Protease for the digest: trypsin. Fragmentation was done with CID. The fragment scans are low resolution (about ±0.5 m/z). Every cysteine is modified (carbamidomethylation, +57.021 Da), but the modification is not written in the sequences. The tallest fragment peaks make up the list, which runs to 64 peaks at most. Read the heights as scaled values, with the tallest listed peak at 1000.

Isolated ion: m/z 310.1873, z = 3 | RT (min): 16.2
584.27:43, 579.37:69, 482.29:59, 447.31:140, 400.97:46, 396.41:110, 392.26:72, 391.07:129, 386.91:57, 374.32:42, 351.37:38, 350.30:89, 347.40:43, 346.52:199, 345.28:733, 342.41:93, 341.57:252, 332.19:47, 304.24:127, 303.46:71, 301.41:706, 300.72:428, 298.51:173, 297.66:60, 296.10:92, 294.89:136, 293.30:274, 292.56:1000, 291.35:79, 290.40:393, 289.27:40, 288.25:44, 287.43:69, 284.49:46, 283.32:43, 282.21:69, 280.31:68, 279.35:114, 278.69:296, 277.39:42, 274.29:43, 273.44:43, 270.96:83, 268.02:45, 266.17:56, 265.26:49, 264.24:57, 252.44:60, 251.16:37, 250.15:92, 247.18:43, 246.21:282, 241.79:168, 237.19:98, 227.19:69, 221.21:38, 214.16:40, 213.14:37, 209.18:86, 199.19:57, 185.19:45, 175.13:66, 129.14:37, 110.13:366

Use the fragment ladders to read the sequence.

From precursor m/z 310.1873 and charge 3+, the neutral mass comes to 927.540 Da.

With water plus a proton (19.018) as the starting point, the y ladder from the C-terminus reads:
y1 175.13: +156.11 = R
y2 246.21: +71.08 = A
y3 345.28: +99.07 = V
y4 482.29: +137.01 = H
y5 579.37: +97.08 = P
The gap from the last y ion to the whole peptide (MH+) is 349.18, which corresponds to a gap (could be W + Y, in either order)

The b ladder begins at 1.007 (a proton) and is read from the N-terminus:
b2 237.19: +236.18 = a gap (could be H + V, in either order)
b3 350.30: +113.11 = L/I
b4 447.31: +97.01 = P

These steps get as far as [gap 236.18]LPHVAR, leaving the gaps open. L stands for leucine or isoleucine, which have the same mass.

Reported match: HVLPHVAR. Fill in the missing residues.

Gap 236.18 -> HV (236.127)
Its calculated mass is 927.540 Da, and the precursor gives 927.540.

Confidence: very high, 99%
Identified fragments: 110.13 [immonium H], 175.13 [y1], 209.18 [a2], 237.19 [b2], 241.79 [y4 2+], 246.21 [y2], 290.40 [y5 2+], 292.56 [b5 2+], 304.24 [precursor-H2O 3+], 345.28 [y3], 350.30 [b3], 396.41 [y7 2+], 447.31 [b4], 482.29 [y4], 579.37 [y5]